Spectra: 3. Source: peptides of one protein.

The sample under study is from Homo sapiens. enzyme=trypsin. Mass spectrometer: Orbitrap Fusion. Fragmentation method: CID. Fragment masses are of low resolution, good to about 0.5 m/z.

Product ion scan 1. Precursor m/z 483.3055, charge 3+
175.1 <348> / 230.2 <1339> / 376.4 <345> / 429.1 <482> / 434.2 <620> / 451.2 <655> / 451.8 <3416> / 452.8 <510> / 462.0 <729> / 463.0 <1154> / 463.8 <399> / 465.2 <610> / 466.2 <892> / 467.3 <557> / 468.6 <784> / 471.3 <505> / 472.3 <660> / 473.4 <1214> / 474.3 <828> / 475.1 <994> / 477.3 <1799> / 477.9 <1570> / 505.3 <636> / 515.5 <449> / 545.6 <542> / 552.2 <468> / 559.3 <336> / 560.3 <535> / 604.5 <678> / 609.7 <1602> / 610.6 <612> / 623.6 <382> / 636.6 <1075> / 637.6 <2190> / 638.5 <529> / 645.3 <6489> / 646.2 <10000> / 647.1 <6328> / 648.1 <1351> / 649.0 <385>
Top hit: [TMT6plex]-TSSVQALK[TMT6plex]R [95%]
Assignments: {"175.1": "y(1)", "645.3": "y(3)", "472.3": "y(6)²⁺", "559.3": "y(8)²⁺", "505.3": "b(3)", "604.5": "b(4)", "637.6": "b(8)²⁺"}

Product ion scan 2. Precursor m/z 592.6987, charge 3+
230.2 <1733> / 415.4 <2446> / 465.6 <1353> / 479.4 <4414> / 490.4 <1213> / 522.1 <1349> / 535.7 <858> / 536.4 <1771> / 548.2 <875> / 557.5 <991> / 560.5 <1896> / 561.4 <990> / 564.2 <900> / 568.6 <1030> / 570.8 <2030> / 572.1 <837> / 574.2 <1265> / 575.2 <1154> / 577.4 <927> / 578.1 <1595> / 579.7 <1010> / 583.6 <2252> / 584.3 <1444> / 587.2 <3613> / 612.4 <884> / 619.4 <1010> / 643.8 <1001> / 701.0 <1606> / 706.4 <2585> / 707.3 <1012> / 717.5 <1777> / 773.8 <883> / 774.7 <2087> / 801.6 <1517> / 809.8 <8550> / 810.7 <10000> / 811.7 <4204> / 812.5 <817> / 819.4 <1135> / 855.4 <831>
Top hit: [TMT6plex]-IK[TMT6plex]EQISENK[TMT6plex] [99%]
Assignments: {"490.4": "y(2)", "619.4": "y(3)", "706.4": "y(4)", "819.4": "y(5)", "717.5": "y(8)²⁺", "415.4": "b(3)²⁺", "479.4": "b(4)²⁺", "579.7": "b(6)²⁺", "643.8": "b(7)²⁺", "701.0": "b(8)²⁺", "801.6": "a(3)", "707.3": "y(4)+i"}

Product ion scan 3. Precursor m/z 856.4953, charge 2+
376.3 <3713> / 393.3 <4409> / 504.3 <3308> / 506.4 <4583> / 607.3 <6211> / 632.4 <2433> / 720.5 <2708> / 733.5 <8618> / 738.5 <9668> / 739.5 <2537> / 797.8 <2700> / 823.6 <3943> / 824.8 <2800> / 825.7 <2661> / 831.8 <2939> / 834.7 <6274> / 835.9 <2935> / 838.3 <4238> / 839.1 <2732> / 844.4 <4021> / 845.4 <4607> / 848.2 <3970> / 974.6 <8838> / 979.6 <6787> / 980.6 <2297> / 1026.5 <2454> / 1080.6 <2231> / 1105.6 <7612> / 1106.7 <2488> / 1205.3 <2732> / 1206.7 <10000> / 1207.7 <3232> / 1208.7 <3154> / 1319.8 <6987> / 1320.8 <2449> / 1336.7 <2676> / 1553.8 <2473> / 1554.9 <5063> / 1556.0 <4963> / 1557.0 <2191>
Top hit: [TMT6plex]-YLTMLQTQQK[TMT6plex] [99%]
Assignments: {"376.3": "y(1)", "504.3": "y(2)", "632.4": "y(3)", "733.5": "y(4)", "974.6": "y(6)", "1105.6": "y(7)", "1206.7": "y(8)", "1319.8": "y(9)", "393.3": "b(1)", "506.4": "b(2)", "607.3": "b(3)", "738.5": "b(4)", "979.6": "b(6)", "1080.6": "b(7)", "1336.7": "b(9)", "720.5": "b(4)-H2O", "739.5": "b(4)+i", "980.6": "b(6)+i", "1106.7": "y(7)+i", "1207.7": "y(8)+i", "1320.8": "y(9)+i"}

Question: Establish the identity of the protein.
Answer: Dystonin (DST, Q03001).